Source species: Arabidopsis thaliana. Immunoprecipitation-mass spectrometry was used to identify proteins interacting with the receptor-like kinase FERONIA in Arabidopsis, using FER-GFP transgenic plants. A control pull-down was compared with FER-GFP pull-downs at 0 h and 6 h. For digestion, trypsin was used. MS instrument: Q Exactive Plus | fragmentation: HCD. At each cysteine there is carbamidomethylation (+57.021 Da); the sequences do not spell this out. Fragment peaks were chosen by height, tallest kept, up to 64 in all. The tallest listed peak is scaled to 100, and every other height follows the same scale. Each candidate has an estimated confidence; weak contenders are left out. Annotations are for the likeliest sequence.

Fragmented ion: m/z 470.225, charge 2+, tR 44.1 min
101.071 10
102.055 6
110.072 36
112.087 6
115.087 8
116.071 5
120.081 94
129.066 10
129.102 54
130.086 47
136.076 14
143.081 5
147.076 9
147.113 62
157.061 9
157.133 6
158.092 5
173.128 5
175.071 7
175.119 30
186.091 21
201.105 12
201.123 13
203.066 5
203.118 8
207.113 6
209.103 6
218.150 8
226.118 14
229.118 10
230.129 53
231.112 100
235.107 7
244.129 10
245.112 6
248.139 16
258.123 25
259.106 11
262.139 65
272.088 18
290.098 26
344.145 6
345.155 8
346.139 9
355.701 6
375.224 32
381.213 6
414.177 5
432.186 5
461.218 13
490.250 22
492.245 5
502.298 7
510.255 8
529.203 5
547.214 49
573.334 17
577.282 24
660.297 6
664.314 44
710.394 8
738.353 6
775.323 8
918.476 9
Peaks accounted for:
147.11 y1 +K
262.14 y2 +D
375.22 y3 +L
490.25 y4 +D
577.28 y5 +S
664.31 y6 +S
129.10 y1-H2O
130.09 y1-NH3
244.13 y2-H2O
245.11 y2-NH3
258.12 b2-H2O
259.11 b2-NH3
345.16 b3-H2O
346.14 b3-NH3
432.19 b4-H2O
547.21 b5-H2O
660.30 b6-H2O
775.32 b7-H2O
101.07 a1
248.14 a2
461.22 precursor-H2O++
147.08 internal SS-CO
157.06 internal SS-H2O
175.07 internal SS
201.12 internal DL-CO
203.07 internal SD
207.11 internal FS-CO
229.12 internal DL
235.11 internal FS
272.09 internal SSD-H2O
290.10 internal SSD
344.15 internal DLD
120.08 immonium F
Match: QFSSDLDK
Reliability: 0.99
Other contenders: none close
Monoisotopic mass: 938.4345 Da; Matched intensity: 62%; From protein: ATP synthase subunit alpha, chloroplastic (atpA, P56757); Protein positions: 398-405; Neutral mass: 938.435 Da; Termini: one end was not made by the enzyme